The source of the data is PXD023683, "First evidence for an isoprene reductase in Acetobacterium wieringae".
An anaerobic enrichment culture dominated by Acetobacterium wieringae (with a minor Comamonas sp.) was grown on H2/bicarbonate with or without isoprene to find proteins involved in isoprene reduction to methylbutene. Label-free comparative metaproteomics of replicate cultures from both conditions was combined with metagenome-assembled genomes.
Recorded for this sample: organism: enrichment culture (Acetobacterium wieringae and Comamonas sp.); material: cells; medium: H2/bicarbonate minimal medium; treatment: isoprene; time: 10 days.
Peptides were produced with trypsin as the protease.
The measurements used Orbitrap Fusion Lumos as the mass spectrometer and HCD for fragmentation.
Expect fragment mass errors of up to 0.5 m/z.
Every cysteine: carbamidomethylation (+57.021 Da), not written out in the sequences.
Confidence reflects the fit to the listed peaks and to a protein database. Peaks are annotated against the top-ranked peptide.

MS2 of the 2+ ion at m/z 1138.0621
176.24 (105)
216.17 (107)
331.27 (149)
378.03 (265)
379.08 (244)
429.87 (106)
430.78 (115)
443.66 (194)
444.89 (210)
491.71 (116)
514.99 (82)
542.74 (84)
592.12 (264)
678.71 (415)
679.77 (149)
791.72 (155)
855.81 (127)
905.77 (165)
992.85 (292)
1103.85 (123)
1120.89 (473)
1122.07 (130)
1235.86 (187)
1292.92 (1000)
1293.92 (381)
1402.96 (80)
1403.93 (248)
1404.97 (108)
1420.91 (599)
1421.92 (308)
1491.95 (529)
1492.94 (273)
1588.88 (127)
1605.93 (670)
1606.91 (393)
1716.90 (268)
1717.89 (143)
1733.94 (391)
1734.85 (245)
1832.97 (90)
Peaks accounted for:
  678.71 y6
  791.72 y7 +L
  905.77 y8 +N
  992.85 y9 +S
  1120.89 y10 +Q
  1235.86 y11 +D
  1292.92 y12 +G
  1420.91 y13 +Q
  1491.95 y14 +A
  1605.93 y15 +N
  1733.94 y16 +Q
  1832.97 y17 +V
  443.66 b4
  542.74 b5 +V
  855.81 b8 +QNA
  1103.85 y10-NH3
  1402.96 y13-H2O
  1403.93 y13-NH3
  679.77 y6 13C
  1122.07 y10 13C
  1293.92 y12 13C
  1404.97 y13-NH3 13C
  1421.92 y13 13C
  1492.94 y14 13C
  1606.91 y15 13C
  1734.85 y16 13C
Candidates:
* ITLDVQNAQGDQSNLSTISDR | high
Modified residues: none; Chemical formula: C92H155N29O38; Calculated mass: 2274.1088 Da; Precursor mass error: +0.4 ppm